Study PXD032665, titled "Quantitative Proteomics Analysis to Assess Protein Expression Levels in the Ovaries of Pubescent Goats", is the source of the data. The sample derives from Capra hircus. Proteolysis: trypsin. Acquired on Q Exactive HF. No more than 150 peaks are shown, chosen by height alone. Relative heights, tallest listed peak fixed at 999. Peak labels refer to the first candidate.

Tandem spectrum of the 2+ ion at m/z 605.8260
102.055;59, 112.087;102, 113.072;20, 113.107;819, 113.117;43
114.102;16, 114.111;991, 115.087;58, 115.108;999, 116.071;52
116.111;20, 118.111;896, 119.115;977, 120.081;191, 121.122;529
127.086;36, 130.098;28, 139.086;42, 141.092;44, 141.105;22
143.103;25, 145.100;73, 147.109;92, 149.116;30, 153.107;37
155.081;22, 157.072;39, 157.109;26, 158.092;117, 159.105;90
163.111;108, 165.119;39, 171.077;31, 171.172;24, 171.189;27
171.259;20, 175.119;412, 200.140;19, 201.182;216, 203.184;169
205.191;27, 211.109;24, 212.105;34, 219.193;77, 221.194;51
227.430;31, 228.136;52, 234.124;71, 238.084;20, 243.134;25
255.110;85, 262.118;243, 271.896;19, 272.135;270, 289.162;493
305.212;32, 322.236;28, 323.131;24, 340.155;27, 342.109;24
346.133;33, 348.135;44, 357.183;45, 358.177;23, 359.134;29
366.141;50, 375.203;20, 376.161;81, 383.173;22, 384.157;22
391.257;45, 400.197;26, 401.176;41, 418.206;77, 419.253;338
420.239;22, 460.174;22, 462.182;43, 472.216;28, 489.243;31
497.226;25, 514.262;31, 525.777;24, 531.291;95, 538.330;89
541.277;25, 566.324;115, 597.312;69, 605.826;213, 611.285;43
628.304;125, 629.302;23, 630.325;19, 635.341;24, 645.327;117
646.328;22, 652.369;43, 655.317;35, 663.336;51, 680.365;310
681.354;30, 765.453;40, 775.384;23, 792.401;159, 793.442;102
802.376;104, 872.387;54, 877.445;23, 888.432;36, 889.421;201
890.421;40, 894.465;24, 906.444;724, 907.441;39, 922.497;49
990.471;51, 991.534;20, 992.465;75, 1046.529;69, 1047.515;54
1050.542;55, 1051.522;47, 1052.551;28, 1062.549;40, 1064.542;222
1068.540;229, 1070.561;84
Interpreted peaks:
mz,ion
175.119,y1+ +R
289.162,y2+ +N
418.206,y3+ +E
531.291,y4+ +L
645.327,y5+ +N
792.401,y6+ +F
419.253,b1+ +(+304.21)-N
566.324,b2+ +F
680.365,b3+ +N
793.442,b4+ +L
922.497,b5+ +E
157.109,y1-H2O+
158.092,y1-NH3+
272.135,y2-NH3+
400.197,y3-H2O+
401.176,y3-NH3+
514.262,y4-NH3+
628.304,y5-NH3+
775.384,y6-NH3+
663.336,b3-NH3+
391.257,a1+
538.330,a2+
652.369,a3+
765.453,a4+
597.312,prec-NH3++
605.826,prec++
375.203,internal FNL
102.055,imm. E
112.087,imm. R-NH3
305.212,intact tag
113.107,reporter ion
113.117,reporter ion
114.102,reporter ion
114.111,reporter ion
115.108,reporter ion
116.111,reporter ion
118.111,reporter ion
119.115,reporter ion
121.122,reporter ion
629.302,y5-NH3+ iso1
646.328,y5+ iso1
Proposed peptide: (+304.21)-NFNLENR
Posterior probability: 0.99
Also possible: none found
Mods: an iTRAQ 8-plex tag on the N-terminus; Calculated mass: 1209.6409 Da; Bonds covered: 6 of 6; Precursor neutral mass: 1209.637 Da; Order not shown by the fragments: none